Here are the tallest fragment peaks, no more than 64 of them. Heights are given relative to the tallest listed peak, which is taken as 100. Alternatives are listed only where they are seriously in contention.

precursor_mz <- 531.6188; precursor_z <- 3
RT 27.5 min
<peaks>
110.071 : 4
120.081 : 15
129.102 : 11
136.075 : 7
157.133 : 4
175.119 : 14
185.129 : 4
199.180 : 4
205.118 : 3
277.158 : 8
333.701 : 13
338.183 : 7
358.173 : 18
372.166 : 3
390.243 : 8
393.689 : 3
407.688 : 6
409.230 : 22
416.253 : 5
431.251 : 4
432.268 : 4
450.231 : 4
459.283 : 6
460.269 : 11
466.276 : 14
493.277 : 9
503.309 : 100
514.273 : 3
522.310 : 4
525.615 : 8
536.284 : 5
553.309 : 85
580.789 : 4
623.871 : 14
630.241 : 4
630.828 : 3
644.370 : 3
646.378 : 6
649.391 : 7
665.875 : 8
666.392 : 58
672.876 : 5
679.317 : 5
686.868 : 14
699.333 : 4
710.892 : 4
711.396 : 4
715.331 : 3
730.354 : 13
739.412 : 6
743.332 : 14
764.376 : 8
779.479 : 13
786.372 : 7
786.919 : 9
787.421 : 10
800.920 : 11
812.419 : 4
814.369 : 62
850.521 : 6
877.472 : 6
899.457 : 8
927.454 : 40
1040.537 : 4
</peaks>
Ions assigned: y1 +R (175.119); y2 +Y (338.183); y3 +K (466.276); y4 +S (553.309); y4 2+ (277.158); y5 +L (666.392); y5 2+ (333.701); y6 +L (779.479); y6 2+ (390.243); y7 +A (850.521); y11 2+ (646.378); y11 3+ (431.251); y12 2+ +E (710.892); y13 2+ +G (739.412); y13 3+ (493.277); b7 (743.332); b7 2+ (372.166); b8 +A (814.369); b8 2+ (407.688); b9 +L (927.454); b10 +L (1040.537); y4-NH3 (536.284); a8 (786.372); a9 (899.457); precursor-H2O 3+ (525.615); int LA-CO (157.133); int LA (185.129); imm Y (136.075); y12 2+ iso1 (711.396)
Putative peptide: DGEDRGLALLSKYR, probability 0.99
Elemental formula: C68H113N21O23 | Calculated mass: 1591.8318 Da | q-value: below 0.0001 | Protein match: Endonuclease/exonuclease/phosphatase (Amuc_1518, B2ULF2) | Position in protein: 145-158 | Species: Akkermansia muciniphila | Neutral mass: 1591.835 Da | Order not shown by the fragments: D4-L7

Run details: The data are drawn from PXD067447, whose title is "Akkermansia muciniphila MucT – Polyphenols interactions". The sample was taken from Akkermansia muciniphila ATCC BAA-835. The sample: strain: MucT (ATCC BAA-835); material: cells; medium: basal medium; treatment: vehicle control; time: 21 h. Digest: trypsin. The instrument was Orbitrap Exploris 480, and the fragmentation method was HCD.